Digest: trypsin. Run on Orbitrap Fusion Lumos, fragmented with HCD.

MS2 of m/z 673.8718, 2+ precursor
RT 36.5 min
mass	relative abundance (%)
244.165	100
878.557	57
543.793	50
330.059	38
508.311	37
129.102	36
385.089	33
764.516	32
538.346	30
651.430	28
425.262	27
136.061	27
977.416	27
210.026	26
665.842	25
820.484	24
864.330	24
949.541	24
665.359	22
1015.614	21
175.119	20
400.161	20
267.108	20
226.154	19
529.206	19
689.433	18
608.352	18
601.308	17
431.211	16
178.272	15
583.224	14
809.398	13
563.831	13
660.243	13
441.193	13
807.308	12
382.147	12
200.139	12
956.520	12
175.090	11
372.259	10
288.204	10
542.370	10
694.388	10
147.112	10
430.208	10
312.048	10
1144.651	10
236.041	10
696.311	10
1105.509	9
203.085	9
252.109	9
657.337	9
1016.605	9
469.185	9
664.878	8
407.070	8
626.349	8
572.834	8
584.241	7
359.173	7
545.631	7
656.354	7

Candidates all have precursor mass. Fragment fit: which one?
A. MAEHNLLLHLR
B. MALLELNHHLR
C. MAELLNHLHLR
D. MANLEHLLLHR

A, sequence MAEHNLLLHLR. The matched b and y ions number 17 for A, 7 for B, 11 for C and 11 for D.

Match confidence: 0.99
Annotated peaks: {"175.119": "y1 +R", "288.204": "y2 +L", "425.262": "y3 +H", "538.346": "y4 +L", "651.430": "y5 +L", "764.516": "y6 +L", "878.557": "y7 +N", "1015.614": "y8 +H", "508.311": "y8(2+)", "1144.651": "y9 +E", "572.834": "y9(2+)", "608.352": "y10(2+) +A", "203.085": "b2 +MA", "469.185": "b4 +EH", "583.224": "b5 +N", "696.311": "b6 +L", "809.398": "b7 +L", "563.831": "y9-H2O(2+)", "175.090": "a2", "441.193": "a4", "665.359": "precursor-NH3(2+)"}